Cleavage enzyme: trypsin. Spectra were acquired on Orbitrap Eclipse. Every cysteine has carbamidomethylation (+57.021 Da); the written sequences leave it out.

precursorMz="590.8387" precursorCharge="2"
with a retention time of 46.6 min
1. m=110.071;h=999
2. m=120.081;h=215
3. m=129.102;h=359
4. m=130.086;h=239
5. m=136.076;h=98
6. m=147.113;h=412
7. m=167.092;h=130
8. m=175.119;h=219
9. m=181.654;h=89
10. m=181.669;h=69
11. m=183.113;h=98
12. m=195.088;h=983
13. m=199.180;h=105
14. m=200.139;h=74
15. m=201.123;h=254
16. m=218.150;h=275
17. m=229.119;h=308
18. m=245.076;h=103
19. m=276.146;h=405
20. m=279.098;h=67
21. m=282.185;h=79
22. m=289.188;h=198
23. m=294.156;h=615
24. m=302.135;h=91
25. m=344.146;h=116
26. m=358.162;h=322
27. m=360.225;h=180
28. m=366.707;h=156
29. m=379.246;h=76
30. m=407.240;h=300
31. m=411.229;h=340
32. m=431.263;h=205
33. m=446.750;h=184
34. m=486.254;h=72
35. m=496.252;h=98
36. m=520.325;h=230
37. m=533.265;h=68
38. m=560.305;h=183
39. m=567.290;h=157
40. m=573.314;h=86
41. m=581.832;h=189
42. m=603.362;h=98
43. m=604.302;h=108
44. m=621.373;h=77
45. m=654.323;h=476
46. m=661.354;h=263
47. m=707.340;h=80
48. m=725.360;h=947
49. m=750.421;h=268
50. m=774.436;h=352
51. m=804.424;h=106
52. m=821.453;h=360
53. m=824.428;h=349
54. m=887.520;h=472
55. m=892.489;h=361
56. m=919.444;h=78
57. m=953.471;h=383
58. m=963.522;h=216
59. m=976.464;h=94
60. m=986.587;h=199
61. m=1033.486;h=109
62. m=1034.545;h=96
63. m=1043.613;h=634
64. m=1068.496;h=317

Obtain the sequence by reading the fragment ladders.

Precursor record: m/z 590.8387 | charge 2+ | neutral mass 1179.663 Da.

The y series is read from the C-terminus and starts from water plus a proton (19.018):
y1 147.113: +128.095 = K
y2 218.150: +71.037 = A
y3 289.188: +71.038 = A
y4 360.225: +71.037 = A
y5 431.263: +71.038 = A
y6 560.305: +129.042 = E
y7 661.354: +101.049 = T
y8 774.436: +113.082 = L/I
y9 887.520: +113.084 = L/I
y10 986.587: +99.067 = V
y11 1043.613: +57.026 = G
From the end of the y ladder to the whole peptide (MH+): 137.06 = H

b ladder, read from the N-terminal end, beginning with a proton (1.007):
b2 195.088: +194.081 = a gap, perhaps G + H
b3 294.156: +99.068 = V
b4 407.240: +113.084 = L/I
b5 520.325: +113.085 = L/I
b6 621.373: +101.048 = T
b7 750.421: +129.048 = E
b8 821.453: +71.032 = A
b9 892.489: +71.036 = A
b10 963.522: +71.033 = A
Delta mass, final b ion to full peptide (MH+ minus water): 199.14 = a gap, perhaps A + K

The spectrum is assigned to HGVILTEAAAAK, calculated mass 1179.661 Da. The mass differences alone cannot distinguish L from I.

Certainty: 99%
Labelled peaks:
m/z 110.071: imm(H)
m/z 129.102: y1-H2O
m/z 130.086: y1-NH3
m/z 147.113: y1
m/z 167.092: a2
m/z 195.088: b2
m/z 200.139: y2-H2O
m/z 201.123: y2-NH3
m/z 218.150: y2
m/z 276.146: b3-H2O
m/z 289.188: y3
m/z 294.156: b3
m/z 302.135: TEA internal
m/z 360.225: y4
m/z 366.707: b7-H2O++
m/z 379.246: a4
m/z 407.240: b4
m/z 411.229: b8++
m/z 431.263: y5
m/z 446.750: b9++
m/z 520.325: b5
m/z 560.305: y6
m/z 581.832: parent-H2O++
m/z 603.362: b6-H2O
m/z 621.373: b6
m/z 661.354: y7
m/z 750.421: b7
m/z 774.436: y8
m/z 821.453: b8
m/z 887.520: y9
m/z 892.489: b9
m/z 963.522: b10
m/z 986.587: y10
m/z 1043.613: y11